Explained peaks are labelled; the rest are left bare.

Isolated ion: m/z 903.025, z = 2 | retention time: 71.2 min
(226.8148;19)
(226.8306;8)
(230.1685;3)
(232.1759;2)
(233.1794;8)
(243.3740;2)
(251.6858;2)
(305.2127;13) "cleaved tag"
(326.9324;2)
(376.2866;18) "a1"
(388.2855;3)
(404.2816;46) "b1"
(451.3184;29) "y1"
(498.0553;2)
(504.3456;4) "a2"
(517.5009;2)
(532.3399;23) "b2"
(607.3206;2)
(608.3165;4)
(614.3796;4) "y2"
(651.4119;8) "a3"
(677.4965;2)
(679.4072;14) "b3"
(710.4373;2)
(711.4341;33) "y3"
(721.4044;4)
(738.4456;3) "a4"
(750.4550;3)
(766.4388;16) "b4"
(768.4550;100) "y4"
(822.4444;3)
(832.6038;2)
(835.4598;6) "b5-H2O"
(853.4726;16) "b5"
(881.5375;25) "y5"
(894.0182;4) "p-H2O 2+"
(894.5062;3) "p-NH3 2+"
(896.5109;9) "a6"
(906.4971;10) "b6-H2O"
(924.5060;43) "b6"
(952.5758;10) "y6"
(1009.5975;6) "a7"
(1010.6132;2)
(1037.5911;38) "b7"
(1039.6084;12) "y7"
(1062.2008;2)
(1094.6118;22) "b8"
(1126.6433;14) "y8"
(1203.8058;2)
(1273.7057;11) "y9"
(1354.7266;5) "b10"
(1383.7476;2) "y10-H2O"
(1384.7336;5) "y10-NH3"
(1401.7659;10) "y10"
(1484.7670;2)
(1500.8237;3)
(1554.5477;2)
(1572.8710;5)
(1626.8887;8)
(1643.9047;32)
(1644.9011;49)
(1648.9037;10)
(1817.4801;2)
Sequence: [+304.2071]-VQFSSAIGPYK[+304.2071] (near certain)
Mods: a TMTpro tag on the N-terminus and a TMTpro tag on K11 | Theoretical neutral mass: 1804.0380 Da | Explained intensity: 74% | Bonds covered: 10 of 10 | Residues the ladder does not order: none

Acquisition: The proteins were cleaved with trypsin. MS/MS acquired on Orbitrap Fusion Lumos.